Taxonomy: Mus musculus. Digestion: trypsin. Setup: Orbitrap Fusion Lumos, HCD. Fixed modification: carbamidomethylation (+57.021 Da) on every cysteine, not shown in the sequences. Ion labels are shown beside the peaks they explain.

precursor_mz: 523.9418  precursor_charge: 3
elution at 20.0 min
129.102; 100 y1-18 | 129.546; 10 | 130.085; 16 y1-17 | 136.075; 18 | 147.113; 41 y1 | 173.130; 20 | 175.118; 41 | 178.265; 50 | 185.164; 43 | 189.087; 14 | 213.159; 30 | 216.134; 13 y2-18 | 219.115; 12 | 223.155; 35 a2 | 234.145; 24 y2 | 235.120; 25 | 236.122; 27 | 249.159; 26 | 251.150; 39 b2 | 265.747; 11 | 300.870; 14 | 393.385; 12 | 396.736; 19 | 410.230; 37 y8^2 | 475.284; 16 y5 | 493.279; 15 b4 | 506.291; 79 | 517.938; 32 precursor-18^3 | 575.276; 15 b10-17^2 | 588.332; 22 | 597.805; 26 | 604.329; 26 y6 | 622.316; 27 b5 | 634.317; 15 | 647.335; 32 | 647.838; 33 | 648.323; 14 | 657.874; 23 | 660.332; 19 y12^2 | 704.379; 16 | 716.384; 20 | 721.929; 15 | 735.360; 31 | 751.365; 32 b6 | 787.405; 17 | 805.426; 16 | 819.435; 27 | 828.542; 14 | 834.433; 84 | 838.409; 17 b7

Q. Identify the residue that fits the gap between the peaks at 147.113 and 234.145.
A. That is a gap of 87.032, so it matches serine (S) (residue mass 87.032).

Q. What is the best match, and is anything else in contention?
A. HLEIEESKEAGISK
Probability: 0.99

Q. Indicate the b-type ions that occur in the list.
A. b2, b4, b5, b6 and b7.

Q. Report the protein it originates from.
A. Protein FAM170A (Fam170a, Q66LM6), residues 9 to 22.